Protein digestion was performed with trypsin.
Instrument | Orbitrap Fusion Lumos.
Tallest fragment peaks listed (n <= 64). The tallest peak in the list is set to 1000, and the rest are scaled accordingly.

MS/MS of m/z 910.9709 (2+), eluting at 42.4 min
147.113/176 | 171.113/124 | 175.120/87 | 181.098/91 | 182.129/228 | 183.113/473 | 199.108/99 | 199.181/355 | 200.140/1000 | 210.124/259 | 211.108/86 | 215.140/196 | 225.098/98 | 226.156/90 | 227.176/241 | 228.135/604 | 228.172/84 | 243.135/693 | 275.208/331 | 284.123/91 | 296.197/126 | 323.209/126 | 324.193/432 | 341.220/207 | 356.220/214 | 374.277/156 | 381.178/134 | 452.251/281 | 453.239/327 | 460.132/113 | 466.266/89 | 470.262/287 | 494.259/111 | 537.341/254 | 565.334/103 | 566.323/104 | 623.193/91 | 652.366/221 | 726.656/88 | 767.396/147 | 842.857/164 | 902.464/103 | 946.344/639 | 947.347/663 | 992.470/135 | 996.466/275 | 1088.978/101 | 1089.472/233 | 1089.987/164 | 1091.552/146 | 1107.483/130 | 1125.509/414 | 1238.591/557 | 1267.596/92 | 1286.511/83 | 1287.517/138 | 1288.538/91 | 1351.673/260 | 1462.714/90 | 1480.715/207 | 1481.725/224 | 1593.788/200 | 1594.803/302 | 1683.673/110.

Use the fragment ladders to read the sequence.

A precursor at m/z 910.9709 with charge 2+ means a neutral mass of 1819.927 Da.

y series, read from the C-terminus, starting from water plus a proton (19.018):
y1 147.113: +128.095 = K
y2 275.208: +128.095 = K
y3 374.277: +99.069 = V
y4 537.341: +163.064 = Y
y5 652.366: +115.025 = D
y6 767.396: +115.030 = D
y8 996.466: +229.070 = perhaps D + N (order unknown)
y9 1125.509: +129.043 = E
y10 1238.591: +113.082 = L/I
y11 1351.673: +113.082 = L/I
y12 1480.715: +129.042 = E
Subtract the last y ion from the whole peptide (MH+): 340.22 = a gap, not read here

Starting from a proton (1.007), the b series reads from the N-terminus:
b2 228.135: +227.128 = perhaps A + R, or L/I + N, or Q + V (order unknown)
b3 341.220: +113.085 = L/I
b4 470.262: +129.042 = E

These singly charged ions give only part of the sequence: (227.128 Da)LELLE(229.070 Da)DDYVKK. L stands for leucine or isoleucine, which have the same mass.

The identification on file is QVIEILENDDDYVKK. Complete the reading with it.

Gap 227.128 -> QV (227.127)
Gap 229.070 -> ND (229.070)
The whole peptide comes to 1819.920 Da, against 1819.927 measured.

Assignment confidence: very strong
Ion assignments:
* 147.113 = y1
* 199.181 = internal IL-CO
* 200.140 = a2
* 210.124 = b2-H2O
* 211.108 = b2-NH3
* 215.140 = internal IE-CO
* 227.176 = internal IL
* 228.135 = b2
* 228.172 = internal VK
* 243.135 = internal IE
* 275.208 = y2
* 323.209 = b3-H2O
* 324.193 = b3-NH3
* 341.220 = b3
* 356.220 = internal IEI
* 374.277 = y3
* 452.251 = b4-H2O
* 453.239 = b4-NH3
* 460.132 = internal NDDD
* 470.262 = b4
* 537.341 = y4
* 565.334 = b5-H2O
* 566.323 = b5-NH3
* 652.366 = y5
* 767.396 = y6
* 902.464 = prec-NH3++
* 996.466 = y8
* 1125.509 = y9
* 1238.591 = y10
* 1351.673 = y11
* 1462.714 = y12-H2O
* 1480.715 = y12
* 1481.725 = y12 13C